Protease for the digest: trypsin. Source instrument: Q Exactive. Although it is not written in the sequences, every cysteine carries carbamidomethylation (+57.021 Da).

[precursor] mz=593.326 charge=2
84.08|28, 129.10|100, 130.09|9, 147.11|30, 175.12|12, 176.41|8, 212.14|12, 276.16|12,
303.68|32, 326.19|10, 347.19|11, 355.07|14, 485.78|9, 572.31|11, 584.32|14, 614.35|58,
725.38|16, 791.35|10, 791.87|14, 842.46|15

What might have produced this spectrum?
* GGTKVEPGLAEK, probability 99%

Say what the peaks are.
imm. K-NH3 at 84.08, y1-H2O at 129.10, y1-NH3 at 130.09, y1 at 147.11, y2 at 276.16, b4-H2O at 326.19, y3 at 347.19, y9 2+ at 485.78, b6 at 572.31, p-H2O 2+ at 584.32, y6 at 614.35, y7-H2O at 725.38, y8 at 842.46

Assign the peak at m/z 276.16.
The peak at m/z 276.16 belongs to y2, i.e. the last 2 residues (EK), charge 1+.

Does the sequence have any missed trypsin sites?
1 found, after K4.